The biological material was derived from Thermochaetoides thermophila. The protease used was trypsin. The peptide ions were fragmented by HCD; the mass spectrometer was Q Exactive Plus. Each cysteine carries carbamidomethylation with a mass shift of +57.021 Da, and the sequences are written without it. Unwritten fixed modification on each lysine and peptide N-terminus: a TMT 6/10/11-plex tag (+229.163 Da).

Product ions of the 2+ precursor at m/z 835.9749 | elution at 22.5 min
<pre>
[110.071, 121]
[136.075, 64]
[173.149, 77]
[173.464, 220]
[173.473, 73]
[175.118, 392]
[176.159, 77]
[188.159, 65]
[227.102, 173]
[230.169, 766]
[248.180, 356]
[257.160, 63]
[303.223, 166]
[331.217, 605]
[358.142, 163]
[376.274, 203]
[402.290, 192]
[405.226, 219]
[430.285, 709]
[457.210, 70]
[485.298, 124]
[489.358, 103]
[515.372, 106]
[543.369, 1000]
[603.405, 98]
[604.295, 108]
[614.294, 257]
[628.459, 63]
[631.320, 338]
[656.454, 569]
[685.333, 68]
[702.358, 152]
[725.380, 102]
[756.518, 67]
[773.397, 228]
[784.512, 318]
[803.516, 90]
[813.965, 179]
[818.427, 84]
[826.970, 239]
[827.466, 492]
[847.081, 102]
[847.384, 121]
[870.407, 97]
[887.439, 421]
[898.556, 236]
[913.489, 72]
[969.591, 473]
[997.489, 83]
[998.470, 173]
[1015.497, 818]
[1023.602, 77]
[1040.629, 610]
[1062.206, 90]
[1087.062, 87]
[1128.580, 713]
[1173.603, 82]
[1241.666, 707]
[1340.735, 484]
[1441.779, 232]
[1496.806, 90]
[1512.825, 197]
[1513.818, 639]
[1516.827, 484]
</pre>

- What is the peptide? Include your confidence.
  #1 TVLIQNAAPEMVR	0.99

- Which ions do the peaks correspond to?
  543.369 -> b3, 1015.497 -> y9, 230.169 -> cleaved tag, 1128.580 -> y10, 430.285 -> b2, 1241.666 -> y11, 1040.629 -> b8, 331.217 -> b1, 656.454 -> b4, 827.466 -> parent-NH3++, 1340.735 -> y12, 969.591 -> b7, 887.439 -> y8, 175.118 -> y1, 631.320 -> y5, 784.512 -> b5, 614.294 -> y5-NH3, 826.970 -> parent-H2O++, 898.556 -> b6, 773.397 -> y7, 405.226 -> y3, 402.290 -> a2, 998.470 -> y9-NH3, 227.102 -> internal PE, 303.223 -> a1, 358.142 -> internal PEM, 702.358 -> y6, 515.372 -> a3, 870.407 -> y8-NH3, 997.489 -> y9-H2O, 1023.602 -> b8-NH3, 457.210 -> internal PEMV, 685.333 -> y6-NH3, 756.518 -> a5, 628.459 -> a4, 257.160 -> y2-NH3

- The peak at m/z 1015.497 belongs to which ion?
  The m/z 1015.497 peak is y9, meaning the last 9 residues (QNAAPEMVR), charge 1+.

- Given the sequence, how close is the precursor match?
  Since the calculated m/z is 835.9767, the error works out to -2.1 ppm.